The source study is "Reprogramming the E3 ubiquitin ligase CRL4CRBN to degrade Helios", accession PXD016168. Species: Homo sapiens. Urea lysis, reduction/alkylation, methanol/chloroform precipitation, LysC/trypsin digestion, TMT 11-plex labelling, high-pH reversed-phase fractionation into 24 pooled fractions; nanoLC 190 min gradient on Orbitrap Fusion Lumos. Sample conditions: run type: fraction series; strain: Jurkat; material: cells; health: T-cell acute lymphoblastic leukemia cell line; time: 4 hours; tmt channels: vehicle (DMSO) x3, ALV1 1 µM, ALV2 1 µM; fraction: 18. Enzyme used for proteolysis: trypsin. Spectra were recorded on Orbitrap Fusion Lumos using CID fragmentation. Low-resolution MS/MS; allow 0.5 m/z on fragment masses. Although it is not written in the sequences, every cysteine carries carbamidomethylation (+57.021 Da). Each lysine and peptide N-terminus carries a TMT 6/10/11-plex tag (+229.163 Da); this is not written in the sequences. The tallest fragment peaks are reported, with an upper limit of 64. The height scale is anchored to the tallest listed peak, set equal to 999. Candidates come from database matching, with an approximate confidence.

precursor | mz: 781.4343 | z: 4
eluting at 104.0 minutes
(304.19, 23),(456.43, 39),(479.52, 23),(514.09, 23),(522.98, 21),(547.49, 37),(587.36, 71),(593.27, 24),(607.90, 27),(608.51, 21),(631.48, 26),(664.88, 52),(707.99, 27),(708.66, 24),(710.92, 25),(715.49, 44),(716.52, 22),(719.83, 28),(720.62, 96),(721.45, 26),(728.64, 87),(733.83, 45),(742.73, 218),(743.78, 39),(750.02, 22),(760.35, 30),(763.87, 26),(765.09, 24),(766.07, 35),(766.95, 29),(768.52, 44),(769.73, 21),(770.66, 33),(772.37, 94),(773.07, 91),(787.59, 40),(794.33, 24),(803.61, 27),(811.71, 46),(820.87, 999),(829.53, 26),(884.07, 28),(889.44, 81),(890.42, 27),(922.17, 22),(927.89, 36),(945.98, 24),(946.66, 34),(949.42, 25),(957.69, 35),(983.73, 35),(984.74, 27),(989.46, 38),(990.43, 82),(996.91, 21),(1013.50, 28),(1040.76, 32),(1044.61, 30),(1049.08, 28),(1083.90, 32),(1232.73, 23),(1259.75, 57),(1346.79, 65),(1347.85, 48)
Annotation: y5+ at 787.59; y11++ at 707.99; y13++ +GA at 772.37; y14++ +P at 820.87; b2+ +LL at 456.43; b4+ +MQ at 715.49; b5+ +N at 829.53; b6+ +Q at 957.69; b7+ +S at 1044.61; b9+ +ST at 1232.73; b10+ +N at 1346.79; b11++ +H at 742.73; b17++ at 990.43; y15++ or b15-H2O++ at 889.44; b4+ iso1 at 716.52; b10+ iso1 at 1347.85
Match: LLMQNQSSTNHPGASIALSRPSLNK
Posterior probability: 0.99
Other possibilities: none close
Modified residues: only the fixed ones | Elemental formula: C128[13C]8H230N38[15N]2O41S | Bonds covered: 12 of 24 | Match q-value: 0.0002 | Organism: Homo sapiens | Precursor neutral mass: 3121.708 Da | Order not fixed by the main ion series: L1-L2, M3-Q4, S8-T9, G13-A14, S15-A17, L18-R20, P21-K25